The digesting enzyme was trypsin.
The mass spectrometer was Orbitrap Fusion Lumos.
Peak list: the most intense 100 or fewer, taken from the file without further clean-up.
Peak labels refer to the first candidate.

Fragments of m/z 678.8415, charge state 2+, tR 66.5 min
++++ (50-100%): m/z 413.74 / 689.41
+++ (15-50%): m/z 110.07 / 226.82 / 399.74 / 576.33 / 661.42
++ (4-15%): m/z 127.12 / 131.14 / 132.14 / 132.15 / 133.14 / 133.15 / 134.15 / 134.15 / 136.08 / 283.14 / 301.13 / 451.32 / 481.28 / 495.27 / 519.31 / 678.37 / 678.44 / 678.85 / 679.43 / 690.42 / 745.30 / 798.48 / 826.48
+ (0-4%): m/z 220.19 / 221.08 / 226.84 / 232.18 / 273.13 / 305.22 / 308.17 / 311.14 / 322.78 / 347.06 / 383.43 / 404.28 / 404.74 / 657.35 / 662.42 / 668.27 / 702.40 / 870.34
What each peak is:
* 689.41 = b4
* 413.74 = b5++
* 110.07 = immonium H
* 576.33 = b3
* 661.42 = a4
* 133.14 = tag reporter
* 134.15 = tag reporter
* 495.27 = b6++
* 519.31 = b2
* 132.14 = tag reporter
* 301.13 = int. HY
* 131.14 = tag reporter
* 132.15 = tag reporter
* 134.15 = tag reporter
* 133.15 = tag reporter
* 127.12 = tag reporter
* 826.48 = b5
* 136.08 = immonium Y
* 690.42 = b4 M+1
* 283.14 = int. YF-CO
* 798.48 = a5
* 273.13 = int. HY-CO
* 668.27 = y5
* 311.14 = int. YF
* 305.22 = intact tag
* 404.74 = b5-H2O++
* 308.17 = int. GLH
* 221.08 = y2
* 404.28 = b1
Suggested sequence: [TMTpro]-VDGLHYFSD
Posterior probability: 99%
Molecular formula: C56[13C]7H90N12[15N]2O19
Calculated mass: 1355.6682 Da
Mass error: +0.2 ppm
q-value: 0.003
Neutral mass: 1355.668 Da
Peptide ends: one end was not made by the enzyme
Residues whose order the peaks leave open: S8-D9